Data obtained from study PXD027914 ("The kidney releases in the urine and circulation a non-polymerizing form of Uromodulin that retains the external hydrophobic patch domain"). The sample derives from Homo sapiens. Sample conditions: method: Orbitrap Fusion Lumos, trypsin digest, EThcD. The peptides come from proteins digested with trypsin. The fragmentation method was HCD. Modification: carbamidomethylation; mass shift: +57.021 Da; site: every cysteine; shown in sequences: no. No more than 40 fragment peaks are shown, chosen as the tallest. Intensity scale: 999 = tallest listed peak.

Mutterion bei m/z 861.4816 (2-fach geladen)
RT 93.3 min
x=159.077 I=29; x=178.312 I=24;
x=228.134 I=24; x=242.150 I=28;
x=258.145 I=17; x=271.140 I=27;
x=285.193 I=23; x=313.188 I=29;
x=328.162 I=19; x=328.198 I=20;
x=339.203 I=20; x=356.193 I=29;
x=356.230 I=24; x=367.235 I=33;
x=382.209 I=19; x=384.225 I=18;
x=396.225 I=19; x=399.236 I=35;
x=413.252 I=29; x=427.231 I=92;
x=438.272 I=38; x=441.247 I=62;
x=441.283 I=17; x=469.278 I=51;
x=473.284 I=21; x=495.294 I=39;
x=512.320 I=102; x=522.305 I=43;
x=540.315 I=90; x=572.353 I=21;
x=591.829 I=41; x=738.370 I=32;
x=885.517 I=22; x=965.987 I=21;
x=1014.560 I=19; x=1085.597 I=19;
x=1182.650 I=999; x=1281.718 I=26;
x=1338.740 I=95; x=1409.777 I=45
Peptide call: LAGAAGVPAEEAIVLANR (99%)
PTMs: none; Calculated monoisotopic mass: 1720.9472 Da; Error: +0.8 ppm; Matched intensity: 77%; Cleavages seen: 10 of 17; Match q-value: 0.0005; From protein: FRAS1-related extracellular matrix protein 2 (FREM2, Q5SZK8); Residues: 60-77; Protein's organism: Homo sapiens; Peptide ends: one end was not made by the enzyme; Order not fixed by the main ion series: L1-G3, E11-I13, L15-R18
Marked peaks: y4 = 473.284; y5 = 572.353; y8 = 885.517; y9 = 1014.560; y10 = 1085.597; y11 = 1182.650; y11++ = 591.829; y12 = 1281.718; y13 = 1338.740; y14 = 1409.777; b3 = 242.150; b4 = 313.188; b5 = 384.225; b6 = 441.247; b7 = 540.315; b7-H2O = 522.305; a4 = 285.193; a5 = 356.230; a6 = 413.252; a7 = 512.320; int(AGV) = 228.134; int(AGAA) = 271.140